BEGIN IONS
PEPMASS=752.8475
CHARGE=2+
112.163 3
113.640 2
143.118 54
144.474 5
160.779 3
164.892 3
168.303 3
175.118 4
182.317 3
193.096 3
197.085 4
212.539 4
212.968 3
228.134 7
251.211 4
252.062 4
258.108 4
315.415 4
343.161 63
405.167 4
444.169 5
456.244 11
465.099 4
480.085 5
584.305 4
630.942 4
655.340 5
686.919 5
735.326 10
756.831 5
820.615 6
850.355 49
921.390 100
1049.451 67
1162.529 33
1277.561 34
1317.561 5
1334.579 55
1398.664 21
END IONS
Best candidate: [Carbamidomethyl]-LGDLQADSEESQR
Confidence in the match: 85%
Modifications: carbamidomethylation on the N-terminus; Theoretical neutral mass: 1503.6801 Da; Precursor error: +0.2 ppm; Share of listed intensity explained: 82%; Bond coverage: 8 of 12; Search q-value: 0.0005; Measured neutral mass: 1503.680 Da
Annotation:
- 921.39: y8
- 1049.45: y9
- 343.16: b3
- 1334.58: y12
- 143.12: a1
- 850.36: y7
- 1277.56: y11
- 1162.53: y10
- 456.24: b4
- 735.33: y6
- 228.13: b2
- 1317.56: y12-NH3
- 655.34: b6
- 584.31: b5
- 175.12: y1

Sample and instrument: Species sampled: Homo sapiens. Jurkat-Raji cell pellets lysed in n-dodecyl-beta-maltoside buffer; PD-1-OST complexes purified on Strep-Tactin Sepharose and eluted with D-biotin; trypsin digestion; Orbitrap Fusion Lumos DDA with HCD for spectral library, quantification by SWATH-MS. Recorded for this sample: strain: Jurkat T cells with Raji B cells; material: cell lysate; extract: Strep-Tactin affinity purification of PD-1 complexes. Enzymatic digestion was performed using trypsin. Mass spectrometer: Orbitrap Fusion Lumos. Note that fragments of known charge are reported as if singly charged.